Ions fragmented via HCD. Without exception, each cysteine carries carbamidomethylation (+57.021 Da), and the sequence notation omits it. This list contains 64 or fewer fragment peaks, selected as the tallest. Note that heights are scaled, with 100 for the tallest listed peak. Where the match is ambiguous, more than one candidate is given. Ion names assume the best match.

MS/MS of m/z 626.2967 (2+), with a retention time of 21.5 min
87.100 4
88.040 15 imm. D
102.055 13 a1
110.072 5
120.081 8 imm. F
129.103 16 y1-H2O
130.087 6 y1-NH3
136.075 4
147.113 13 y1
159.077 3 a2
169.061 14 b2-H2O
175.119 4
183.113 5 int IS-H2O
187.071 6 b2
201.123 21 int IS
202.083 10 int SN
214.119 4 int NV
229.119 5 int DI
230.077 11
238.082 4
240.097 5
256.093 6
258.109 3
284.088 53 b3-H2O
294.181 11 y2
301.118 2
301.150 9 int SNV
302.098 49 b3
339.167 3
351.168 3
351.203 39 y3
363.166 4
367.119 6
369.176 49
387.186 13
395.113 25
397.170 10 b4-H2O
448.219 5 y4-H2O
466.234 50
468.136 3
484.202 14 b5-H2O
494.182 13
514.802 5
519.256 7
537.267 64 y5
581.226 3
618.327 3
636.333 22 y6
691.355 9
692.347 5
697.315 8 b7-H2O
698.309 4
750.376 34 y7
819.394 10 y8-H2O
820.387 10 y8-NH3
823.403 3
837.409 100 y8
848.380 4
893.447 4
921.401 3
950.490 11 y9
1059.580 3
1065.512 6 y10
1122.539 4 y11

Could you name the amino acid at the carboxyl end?
The residue is lysine (K).

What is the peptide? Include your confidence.
  EGDISNVAN[Deamidated]GFK	0.99

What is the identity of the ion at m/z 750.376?
It is y7 at m/z 750.376: the last 7 residues (NVANGFK), charge 1+.

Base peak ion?
mz=837.409; ion=y8; description=the last 8 residues (SNVANGFK), charge 1+

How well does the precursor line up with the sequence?
theoretical_mz=626.2962; error=+0.8 ppm.

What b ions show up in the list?
b2 and b3.